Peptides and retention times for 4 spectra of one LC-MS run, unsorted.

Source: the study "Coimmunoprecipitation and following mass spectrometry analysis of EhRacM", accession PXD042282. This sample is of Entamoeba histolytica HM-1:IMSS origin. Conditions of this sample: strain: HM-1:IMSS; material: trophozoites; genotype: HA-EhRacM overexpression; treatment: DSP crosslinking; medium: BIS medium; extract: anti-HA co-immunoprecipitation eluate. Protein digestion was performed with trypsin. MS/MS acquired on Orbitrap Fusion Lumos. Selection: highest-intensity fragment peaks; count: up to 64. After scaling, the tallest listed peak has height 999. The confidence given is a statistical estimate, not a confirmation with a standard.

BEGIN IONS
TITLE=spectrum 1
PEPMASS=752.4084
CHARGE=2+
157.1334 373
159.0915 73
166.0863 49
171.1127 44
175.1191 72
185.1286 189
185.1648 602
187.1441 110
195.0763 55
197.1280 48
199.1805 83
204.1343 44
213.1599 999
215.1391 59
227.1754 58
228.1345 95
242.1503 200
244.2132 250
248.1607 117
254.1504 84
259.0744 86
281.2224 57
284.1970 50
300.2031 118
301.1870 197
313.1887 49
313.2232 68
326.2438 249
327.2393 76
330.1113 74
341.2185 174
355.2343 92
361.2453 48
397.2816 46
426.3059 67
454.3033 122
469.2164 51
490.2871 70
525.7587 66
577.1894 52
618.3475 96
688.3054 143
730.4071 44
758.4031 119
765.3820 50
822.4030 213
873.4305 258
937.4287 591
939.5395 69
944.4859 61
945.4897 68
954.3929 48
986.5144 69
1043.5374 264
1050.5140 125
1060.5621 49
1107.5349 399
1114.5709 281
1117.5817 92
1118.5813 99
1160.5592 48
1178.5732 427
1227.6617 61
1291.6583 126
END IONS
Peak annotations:
157.1334  internal-IA-CO
171.1127  internal-GL
185.1286  internal-IA
185.1648  a2
187.1441  internal-IT-CO
197.1280  internal-IT-H2O
199.1805  internal-LI-CO
213.1599  b2
215.1391  internal-IT
227.1754  internal-LI
242.1503  internal-IAG
248.1607  y2
326.2438  b3
355.2343  internal-LIAG
361.2453  y3
397.2816  b4
426.3059  a5
454.3033  b5
469.2164  y9 2+
490.2871  y4
525.7587  y10 2+
618.3475  y6
758.4031  y8-CH4SO
765.3820  y7
822.4030  y8
873.4305  y9-CH4SO
937.4287  y9
986.5144  y10-CH4SO
1043.5374  y11-CH4SO
1050.5140  y10
1107.5349  y11
1114.5709  y12-CH4SO
1160.5592  y12-H2O
1178.5732  y12
1227.6617  y13-CH4SO
1291.6583  y13
Putative peptide: VLIAGLN(+0.98)GM(+15.99)GAEITK (confidence 0.99)
Elution time: 61.4 minutes

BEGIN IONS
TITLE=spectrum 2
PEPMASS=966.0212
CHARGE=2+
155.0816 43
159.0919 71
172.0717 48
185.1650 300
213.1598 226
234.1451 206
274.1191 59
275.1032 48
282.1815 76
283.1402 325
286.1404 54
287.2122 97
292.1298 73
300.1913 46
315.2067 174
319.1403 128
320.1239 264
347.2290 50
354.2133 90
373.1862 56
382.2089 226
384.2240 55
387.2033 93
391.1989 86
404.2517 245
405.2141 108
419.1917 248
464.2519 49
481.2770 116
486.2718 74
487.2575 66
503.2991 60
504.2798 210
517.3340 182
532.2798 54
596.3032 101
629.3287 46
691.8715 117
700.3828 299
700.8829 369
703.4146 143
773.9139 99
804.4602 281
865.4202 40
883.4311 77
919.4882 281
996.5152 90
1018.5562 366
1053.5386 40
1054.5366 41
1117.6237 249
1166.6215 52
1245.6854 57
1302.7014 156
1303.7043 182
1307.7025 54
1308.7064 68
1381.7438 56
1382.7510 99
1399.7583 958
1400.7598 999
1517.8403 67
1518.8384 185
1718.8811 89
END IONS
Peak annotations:
155.0816  internal-PG
159.0919  Imm-W
185.1650  a2
213.1598  b2
234.1451  y2
283.1402  internal-PGQ
286.1404  internal-LN(+0.98)G
300.1913  a3
320.1239  internal-N(+0.98)GF
347.2290  y3
382.2089  internal-PGQV
384.2240  internal-GQVV
404.2517  y4
481.2770  internal-PGQVV
504.2798  a5
517.3340  y5
532.2798  b5
596.3032  internal-PGQVVD
629.3287  b6
691.8715  y13-NH3 2+
700.3828  y13 2+
700.8829  y13 2+ isotope
703.4146  y6
773.9139  y14 2+
804.4602  y7
919.4882  y8
1018.5562  y9
1117.6237  y10
1245.6854  y11
1302.7014  y12
1303.7043  y12 isotope
1381.7438  y13-H2O
1399.7583  y13
1400.7598  y13 isotope
1718.8811  y16
Putative peptide: VLN(+0.98)GFPGQVVDTWLGLSK (confidence 0.90)
Elution time: 89.6 minutes

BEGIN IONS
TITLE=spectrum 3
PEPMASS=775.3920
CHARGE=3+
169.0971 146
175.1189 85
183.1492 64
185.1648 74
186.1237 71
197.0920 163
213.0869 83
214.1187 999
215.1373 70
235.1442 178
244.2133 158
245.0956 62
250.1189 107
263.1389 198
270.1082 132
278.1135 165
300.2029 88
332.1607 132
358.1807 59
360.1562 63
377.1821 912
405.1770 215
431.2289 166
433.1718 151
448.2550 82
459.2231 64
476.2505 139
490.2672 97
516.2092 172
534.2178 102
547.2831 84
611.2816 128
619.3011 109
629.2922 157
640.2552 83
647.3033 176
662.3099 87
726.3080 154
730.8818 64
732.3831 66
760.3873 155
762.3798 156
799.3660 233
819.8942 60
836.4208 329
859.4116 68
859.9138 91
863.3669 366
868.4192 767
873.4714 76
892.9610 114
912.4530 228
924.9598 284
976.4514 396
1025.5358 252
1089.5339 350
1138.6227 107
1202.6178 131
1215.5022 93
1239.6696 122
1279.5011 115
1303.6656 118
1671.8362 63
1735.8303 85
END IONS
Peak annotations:
175.1189  y1
186.1237  a2
197.0920  b2-NH3
213.0869  internal-PN(+0.98)
214.1187  b2
215.1373  internal-TI
235.1442  internal-YV-CO
250.1189  internal-NY-CO
263.1389  internal-YV
270.1082  internal-PN(+0.98)G
278.1135  internal-NY
360.1562  b3-NH3
377.1821  b3
433.1718  internal-PN(+0.98)GY
448.2550  a4
459.2231  b4-NH3
476.2505  b4
490.2672  internal-NYVL
534.2178  internal-PN(+0.98)GYT
547.2831  y5-CH4SO
611.2816  y5
647.3033  internal-PN(+0.98)GYTI
662.3099  y6-CH4SO
726.3080  y6
762.3798  y13 2+
799.3660  y7-CH4SO
819.8942  y14 2+
836.4208  y15-CH4SO 2+
859.4116  y15-H2O 2+
859.9138  y15-NH3 2+
863.3669  y7
868.4192  y15 2+
892.9610  y16-CH4SO 2+
912.4530  y8-CH4SO
924.9598  y16 2+
976.4514  y8
1025.5358  y9-CH4SO
1089.5339  y9
1138.6227  y10-CH4SO
1202.6178  y10
1239.6696  y11-CH4SO
1303.6656  y11
1671.8362  y15-CH4SO
1735.8303  y15
Putative peptide: VNYVLPN(+0.98)GYTIILHDTM(+15.99)TSR (confidence 0.99)
Elution time: 74.2 minutes

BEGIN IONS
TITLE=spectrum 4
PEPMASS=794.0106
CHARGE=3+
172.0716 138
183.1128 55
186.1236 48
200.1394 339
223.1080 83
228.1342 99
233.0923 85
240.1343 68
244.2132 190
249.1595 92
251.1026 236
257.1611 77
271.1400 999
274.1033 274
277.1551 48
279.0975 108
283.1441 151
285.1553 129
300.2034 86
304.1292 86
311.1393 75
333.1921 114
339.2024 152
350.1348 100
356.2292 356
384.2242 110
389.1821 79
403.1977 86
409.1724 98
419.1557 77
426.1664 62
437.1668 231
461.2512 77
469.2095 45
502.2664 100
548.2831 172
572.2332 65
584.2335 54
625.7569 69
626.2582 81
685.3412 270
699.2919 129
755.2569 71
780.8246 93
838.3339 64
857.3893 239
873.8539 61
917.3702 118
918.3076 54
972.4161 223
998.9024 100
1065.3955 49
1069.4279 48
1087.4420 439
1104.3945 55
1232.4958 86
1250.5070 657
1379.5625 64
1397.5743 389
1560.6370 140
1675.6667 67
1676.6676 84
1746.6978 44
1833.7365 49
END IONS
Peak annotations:
172.0716  internal-GN
200.1394  internal-NI-CO
223.1080  internal-YS-CO
228.1342  internal-NI
233.0923  internal-YS-H2O
249.1595  internal-IY-CO
251.1026  internal-YS
271.1400  b3
274.1033  internal-SAN(+0.98)
277.1551  internal-IY
279.0975  internal-N(+0.98)Y
283.1441  internal-YF-CO
285.1553  internal-GNI
311.1393  internal-YF
333.1921  y2
350.1348  internal-AN(+0.98)Y
356.2292  a4
384.2242  b4
426.1664  internal-N(+0.98)YF
437.1668  internal-YSAN(+0.98)
461.2512  y4
548.2831  y5
625.7569  y11 2+
626.2582  y11 2+ isotope
685.3412  y6
699.2919  y12 2+
780.8246  y13 2+
838.3339  y14 2+
857.3893  y8
873.8539  y15 2+
917.3702  y16 2+
972.4161  y9
998.9024  y17 2+
1069.4279  y10-H2O
1087.4420  y10
1232.4958  y11-H2O
1250.5070  y11
1379.5625  y12-H2O
1397.5743  y12
1560.6370  y13
1675.6667  y14
1676.6676  y14 isotope
1746.6978  y15
1833.7365  y16
Putative peptide: VGNIYSAN(+0.98)YFYDDGDHSGAWK (confidence 0.99)
Elution time: 66.0 minutes